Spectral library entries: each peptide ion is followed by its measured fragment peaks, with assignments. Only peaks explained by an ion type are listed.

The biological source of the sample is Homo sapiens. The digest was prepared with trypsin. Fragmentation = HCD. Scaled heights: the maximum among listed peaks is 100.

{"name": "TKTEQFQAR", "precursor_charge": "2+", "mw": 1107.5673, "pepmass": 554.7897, "ions": {"112.088": [16, "R-NH3 immonium"], "157.109": [25, "y1-H2O"], "158.093": [24, "y1-NH3"], "175.119": [92, "y1"], "212.139": [9, "b2-H2O"], "230.150": [37, "b2"], "246.156": [3, "y2"], "313.188": [3, "b3-H2O"], "331.198": [4, "b3"], "374.214": [4, "y3"], "504.269": [16, "y8 2+"], "521.285": [13, "y4"], "545.783": [10, "precursor-H2O 2+"], "649.342": [16, "y5"], "778.384": [29, "y6"], "861.420": [12, "y7-H2O"], "879.434": [100, "y7"]}}
Certainty: 99%